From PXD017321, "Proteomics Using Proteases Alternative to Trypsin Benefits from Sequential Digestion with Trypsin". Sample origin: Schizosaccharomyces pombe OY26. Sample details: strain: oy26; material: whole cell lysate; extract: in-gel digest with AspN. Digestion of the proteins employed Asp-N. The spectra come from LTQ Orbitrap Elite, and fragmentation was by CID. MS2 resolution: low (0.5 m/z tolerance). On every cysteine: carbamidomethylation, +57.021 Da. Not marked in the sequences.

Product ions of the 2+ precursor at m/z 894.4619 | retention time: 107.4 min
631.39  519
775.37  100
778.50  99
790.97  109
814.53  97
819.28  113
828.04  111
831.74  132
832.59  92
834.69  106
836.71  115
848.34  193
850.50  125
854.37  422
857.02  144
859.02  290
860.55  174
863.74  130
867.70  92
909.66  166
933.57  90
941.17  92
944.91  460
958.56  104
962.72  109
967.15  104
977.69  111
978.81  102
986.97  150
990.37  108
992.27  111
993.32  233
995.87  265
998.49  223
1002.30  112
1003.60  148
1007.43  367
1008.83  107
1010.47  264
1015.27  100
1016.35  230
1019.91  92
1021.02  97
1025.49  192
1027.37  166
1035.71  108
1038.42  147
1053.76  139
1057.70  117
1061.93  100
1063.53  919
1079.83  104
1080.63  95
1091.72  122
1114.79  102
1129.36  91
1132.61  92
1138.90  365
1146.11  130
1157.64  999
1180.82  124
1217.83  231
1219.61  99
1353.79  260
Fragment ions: y6 at 631.39, y7 +F at 778.50, y9 +RT at 1035.71, y11 +AL at 1219.61, b9 at 909.66, b10 +T at 1010.47, b11 +F at 1157.64, b13 +PV at 1353.79
Call: DTPAIAALRTFPVTEEG
Match confidence: confident, 99%
Modifications: none | Chemical formula: C79H126N20O27 | Theoretical neutral mass: 1786.9101 Da | Mass error: -0.5 ppm | Matched intensity: 21% | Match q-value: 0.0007 | Protein match: Apoptosis-inducing factor 1 (aif1, Q10499) | Location: 133-149 | Taxon: Schizosaccharomyces pombe | Measured neutral mass: 1786.909 Da | Order not fixed by the main ion series: D1-A6, A7-L8, P12-V13, T14-G17